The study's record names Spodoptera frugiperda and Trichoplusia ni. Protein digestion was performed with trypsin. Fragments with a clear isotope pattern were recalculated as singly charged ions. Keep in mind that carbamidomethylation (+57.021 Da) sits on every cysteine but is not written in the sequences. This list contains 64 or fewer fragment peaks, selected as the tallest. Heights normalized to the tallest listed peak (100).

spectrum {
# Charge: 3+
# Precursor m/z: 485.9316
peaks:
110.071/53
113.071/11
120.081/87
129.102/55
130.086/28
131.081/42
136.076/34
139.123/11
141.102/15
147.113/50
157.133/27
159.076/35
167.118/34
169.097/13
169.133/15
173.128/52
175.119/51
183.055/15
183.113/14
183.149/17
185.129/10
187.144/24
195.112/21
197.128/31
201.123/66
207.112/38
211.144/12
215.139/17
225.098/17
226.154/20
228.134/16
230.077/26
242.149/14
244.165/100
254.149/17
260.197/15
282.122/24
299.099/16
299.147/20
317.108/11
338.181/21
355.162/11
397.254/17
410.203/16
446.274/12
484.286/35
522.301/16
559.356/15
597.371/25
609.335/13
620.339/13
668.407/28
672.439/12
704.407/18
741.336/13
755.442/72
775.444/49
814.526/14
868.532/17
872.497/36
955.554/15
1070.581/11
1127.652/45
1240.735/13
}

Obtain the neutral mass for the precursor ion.
First m/z − 1.00728, then × 3: 1454.773 Da.

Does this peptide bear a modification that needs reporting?
No, there is none to report.

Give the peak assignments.
147.113	y1
260.197	y2
397.254	y3
484.286	y4
597.371	y5
668.407	y6
755.442	y7
955.554	y9
1070.581	y10
159.076	b2
129.102	y1-18
130.086	y1-17
254.149	b3-18
131.081	a2
244.165	a3
299.099	internal NDS-18
317.108	internal NDS
338.181	internal ISH
110.071	Imm-H

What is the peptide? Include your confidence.
ASLNDSLSAISHLK
Probability correct: 0.99
Could also be: none in contention

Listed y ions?
y1, y2, y3, y4, y5, y6, y7, y9 and y10.

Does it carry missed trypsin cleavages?
Missed cleavages: none.

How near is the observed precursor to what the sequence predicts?
The deviation from the calculated m/z of 485.9316 is 0.0 ppm.